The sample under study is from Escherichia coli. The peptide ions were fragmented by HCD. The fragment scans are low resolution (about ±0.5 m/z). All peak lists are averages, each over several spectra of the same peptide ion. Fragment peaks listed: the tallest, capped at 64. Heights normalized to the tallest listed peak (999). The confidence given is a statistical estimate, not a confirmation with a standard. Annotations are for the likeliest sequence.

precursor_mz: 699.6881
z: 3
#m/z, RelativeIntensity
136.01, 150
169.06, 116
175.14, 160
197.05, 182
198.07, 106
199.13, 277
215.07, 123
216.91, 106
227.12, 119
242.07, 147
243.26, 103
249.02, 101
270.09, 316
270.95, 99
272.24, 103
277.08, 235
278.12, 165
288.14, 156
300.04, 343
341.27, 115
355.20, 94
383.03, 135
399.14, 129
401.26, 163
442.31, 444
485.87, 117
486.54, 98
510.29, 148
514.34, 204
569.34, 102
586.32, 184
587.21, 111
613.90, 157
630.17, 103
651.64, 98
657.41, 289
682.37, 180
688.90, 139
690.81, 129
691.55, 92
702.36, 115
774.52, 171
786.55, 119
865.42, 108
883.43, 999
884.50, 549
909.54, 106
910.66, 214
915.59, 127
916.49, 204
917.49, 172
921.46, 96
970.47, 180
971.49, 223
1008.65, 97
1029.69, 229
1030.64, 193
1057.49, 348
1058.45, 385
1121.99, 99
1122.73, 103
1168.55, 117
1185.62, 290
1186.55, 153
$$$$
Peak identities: 175.14 y1 +R | 510.29 y4 +TYA | 657.41 y5 +F | 786.55 y6 +E | 883.43 y7 +P | 442.31 y7²⁺ | 970.47 y8 +S | 485.87 y8²⁺ | 1057.49 y9 +S | 1185.62 y10 +Q | 288.14 b3 +ASE | 401.26 b4 +L | 514.34 b5 +L | 865.42 y7-H2O | 1168.55 y10-NH3 | 270.09 b3-H2O | 682.37 b7-H2O | 136.01 immonium Y | 884.50 y7+i | 1186.55 y10+i
Ranked matches:
1) ASELLGEIVQSSPEFTYAR (confident)
Formula: C93H145N23O32
Monoisotopic mass: 2096.0426 Da
Explained intensity: 44%
Protein: Transcriptional activator CadC (cadC, P23890)
Organism: Escherichia coli
Order not fixed by the main ion series: A1-E3, G6-V9, T16-A18